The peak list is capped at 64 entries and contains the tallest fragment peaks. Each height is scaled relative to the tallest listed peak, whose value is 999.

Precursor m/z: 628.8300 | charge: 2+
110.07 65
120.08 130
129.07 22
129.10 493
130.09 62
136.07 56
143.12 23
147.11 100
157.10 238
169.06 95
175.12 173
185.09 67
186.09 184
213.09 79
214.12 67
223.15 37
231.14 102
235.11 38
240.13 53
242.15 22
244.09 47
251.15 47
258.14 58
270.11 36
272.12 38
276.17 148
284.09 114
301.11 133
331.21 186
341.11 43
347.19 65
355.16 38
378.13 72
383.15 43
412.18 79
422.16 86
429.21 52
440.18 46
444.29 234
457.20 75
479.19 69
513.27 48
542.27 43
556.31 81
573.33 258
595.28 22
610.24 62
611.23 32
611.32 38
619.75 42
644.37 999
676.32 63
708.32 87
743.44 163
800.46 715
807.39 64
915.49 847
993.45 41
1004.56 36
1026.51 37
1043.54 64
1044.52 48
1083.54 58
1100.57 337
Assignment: GVGQDGVAELGVR 0.99
Chemical formula: C52H89N17O19; Mass error: -5.3 ppm; Protein match: Immunoglobulin superfamily member 8 (IGSF8, Q969P0); Measured neutral mass: 1255.645 Da
Identified fragments:
  129.10 a2
  157.10 b2
  175.12 y1
  186.09 int(GQ)
  214.12 b3
  244.09 int(QD)
  272.12 int(DGV)
  301.11 int(GQD)
  331.21 y3
  429.21 a5
  440.18 b5-NH3
  444.29 y4
  457.20 b5
  513.27 y10-H2O²⁺
  542.27 y11-NH3²⁺
  573.33 y5
  595.28 b7-H2O
  644.37 y6
  743.44 y7
  800.46 y8
  915.49 y9
  1026.51 y10-NH3
  1043.54 y10
  1083.54 y11-NH3
  1100.57 y11

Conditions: Sample from Homo sapiens. The peptide ions were fragmented by HCD.